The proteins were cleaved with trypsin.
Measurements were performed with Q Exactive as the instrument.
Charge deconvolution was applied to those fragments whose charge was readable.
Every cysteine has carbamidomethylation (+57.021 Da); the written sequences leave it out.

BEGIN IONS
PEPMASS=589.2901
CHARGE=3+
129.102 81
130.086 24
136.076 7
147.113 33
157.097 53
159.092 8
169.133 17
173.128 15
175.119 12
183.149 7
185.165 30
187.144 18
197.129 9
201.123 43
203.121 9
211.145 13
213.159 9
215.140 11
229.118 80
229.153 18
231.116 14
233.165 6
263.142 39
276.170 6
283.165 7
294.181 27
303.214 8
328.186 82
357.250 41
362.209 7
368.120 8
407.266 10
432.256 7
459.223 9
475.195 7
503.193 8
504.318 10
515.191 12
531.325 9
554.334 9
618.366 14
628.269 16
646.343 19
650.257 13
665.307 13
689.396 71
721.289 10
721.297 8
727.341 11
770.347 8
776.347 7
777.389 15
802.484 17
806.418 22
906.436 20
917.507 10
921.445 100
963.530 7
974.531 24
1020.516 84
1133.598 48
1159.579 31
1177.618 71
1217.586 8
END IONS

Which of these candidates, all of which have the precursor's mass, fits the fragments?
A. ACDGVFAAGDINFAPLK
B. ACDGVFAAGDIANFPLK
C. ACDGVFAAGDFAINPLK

B

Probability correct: 99%
Ions assigned: 129.10 is y1-H2O | 130.09 is y1-NH3 | 147.11 is y1 | 357.25 is y3 | 475.20 is a5 | 503.19 is b5 | 504.32 is y4 | 618.37 is y5 | 650.26 is b6 | 689.40 is y6 | 721.30 is b7 | 802.48 is y7 | 917.51 is y8 | 974.53 is y9